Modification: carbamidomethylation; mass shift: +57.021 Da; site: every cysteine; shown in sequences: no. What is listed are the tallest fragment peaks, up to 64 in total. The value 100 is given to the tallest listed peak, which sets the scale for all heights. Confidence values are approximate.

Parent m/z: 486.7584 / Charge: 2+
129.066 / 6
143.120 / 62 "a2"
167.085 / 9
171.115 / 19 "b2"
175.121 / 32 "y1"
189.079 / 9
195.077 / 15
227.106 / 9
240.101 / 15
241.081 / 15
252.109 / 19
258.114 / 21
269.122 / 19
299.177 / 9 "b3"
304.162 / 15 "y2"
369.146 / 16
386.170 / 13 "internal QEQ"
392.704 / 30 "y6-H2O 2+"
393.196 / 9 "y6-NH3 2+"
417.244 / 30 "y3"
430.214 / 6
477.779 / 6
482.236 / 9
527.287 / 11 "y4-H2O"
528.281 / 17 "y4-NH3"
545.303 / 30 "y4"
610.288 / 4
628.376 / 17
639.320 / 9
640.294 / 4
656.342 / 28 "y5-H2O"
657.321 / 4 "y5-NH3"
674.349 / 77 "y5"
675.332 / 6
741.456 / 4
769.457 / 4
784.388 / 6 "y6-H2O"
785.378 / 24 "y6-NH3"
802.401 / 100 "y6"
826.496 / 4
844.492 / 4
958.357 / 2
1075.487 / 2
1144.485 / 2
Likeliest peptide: GIQEQLER
P(correct): 99%
Formula: C40H69N13O15; Monoisotopic mass: 971.5036 Da; Mass error: -1.4 ppm; Intensity explained: 68%; Backbone bonds with an ion: 6 of 7; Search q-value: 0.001; Specificity: one end was not made by the enzyme; Residues the ladder does not order: G1-I2

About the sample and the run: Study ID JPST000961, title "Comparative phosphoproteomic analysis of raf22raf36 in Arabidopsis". In terms of species, the sample is from Arabidopsis thaliana. The proteins had been digested by trypsin. Tandem mass spectra were obtained on TripleTOF 5600.